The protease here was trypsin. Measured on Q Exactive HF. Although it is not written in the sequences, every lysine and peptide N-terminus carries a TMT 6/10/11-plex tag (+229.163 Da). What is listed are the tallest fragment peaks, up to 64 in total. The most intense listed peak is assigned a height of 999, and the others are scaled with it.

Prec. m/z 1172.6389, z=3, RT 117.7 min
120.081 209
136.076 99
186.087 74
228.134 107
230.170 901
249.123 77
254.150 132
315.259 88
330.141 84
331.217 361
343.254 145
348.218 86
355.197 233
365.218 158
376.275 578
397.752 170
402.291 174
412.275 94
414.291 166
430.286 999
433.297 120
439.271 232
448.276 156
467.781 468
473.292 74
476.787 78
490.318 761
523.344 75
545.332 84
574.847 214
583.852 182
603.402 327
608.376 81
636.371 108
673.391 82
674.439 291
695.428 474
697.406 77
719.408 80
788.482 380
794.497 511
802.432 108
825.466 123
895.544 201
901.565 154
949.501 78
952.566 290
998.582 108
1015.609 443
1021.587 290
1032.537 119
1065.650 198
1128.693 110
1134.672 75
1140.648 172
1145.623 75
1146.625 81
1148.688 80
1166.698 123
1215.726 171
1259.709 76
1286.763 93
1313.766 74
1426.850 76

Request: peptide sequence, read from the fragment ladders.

Neutral precursor mass: 3514.895 Da, from m/z 1172.6389 at charge 3+.

y-ion ladder, read starting at the C-terminus, from H2O plus a proton (19.018):
y1 376.275: +357.257 = K(+229.16)
y2 490.318: +114.043 = N
y3 603.402: +113.084 = L/I
y4 674.439: +71.037 = A
y5 788.482: +114.043 = N
y6 901.565: +113.083 = L/I
y7 1015.609: +114.044 = N
y8 1128.693: +113.084 = L/I
y9 1215.726: +87.033 = S
y10 1286.763: +71.037 = A
Step from the last y ion to MH+: 2229.14 = a stretch of undetermined residues

The b series goes from the N-terminus, and its starting value is a proton (1.007):
b1 331.217: +330.210 = T with the terminal +229.16
b2 430.286: +99.069 = V
b ion 695.428: +265.142 = a stretch of undetermined residues
b ion 794.497: +99.069 = V
b ion 895.544: +101.047 = T
b ion 952.566: +57.022 = G
b ion 1065.650: +113.084 = L/I
b ion 1166.698: +101.048 = T
b ion 1313.766: +147.068 = F
b ion 1426.850: +113.084 = L/I

Given the precursor mass, the b ion at 1426.850 and the y ion at 1286.763 break bonds that are 803.30 apart: a stretch of undetermined residues

These singly charged ions give only part of the sequence: TV[265.142]VTGLTFL[803.30]ASLNLNALNK. Any L could be I.

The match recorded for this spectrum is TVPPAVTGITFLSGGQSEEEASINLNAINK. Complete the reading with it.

- PPA: calculated 265.143, observed 265.142
- SGGQSEEE: calculated 803.293, observed 803.30
Whole peptide: calculated 3514.892 Da, measured 3514.895.

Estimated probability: 99%
What each peak is:
| m/z | ion |
|---|---|
| 120.081 | imm(F) |
| 186.087 | internal GQ |
| 228.134 | internal IN |
| 230.170 | intact tag |
| 249.123 | internal TF |
| 330.141 | internal SGGQ |
| 331.217 | b1 |
| 365.218 | internal VPPA |
| 376.275 | y1 |
| 402.291 | a2 |
| 412.275 | b2-H2O |
| 430.286 | b2 |
| 473.292 | y2-NH3 |
| 490.318 | y2 |
| 603.402 | y3 |
| 674.439 | y4 |
| 695.428 | b5 |
| 788.482 | y5 |
| 794.497 | b6 |
| 895.544 | b7 |
| 901.565 | y6 |
| 952.566 | b8 |
| 998.582 | y7-NH3 |
| 1015.609 | y7 |
| 1065.650 | b9 |
| 1128.693 | y8 |
| 1148.688 | b10-H2O |
| 1166.698 | b10 |
| 1215.726 | y9 |
| 1286.763 | y10 |
| 1313.766 | b11 |
| 1426.850 | b12 |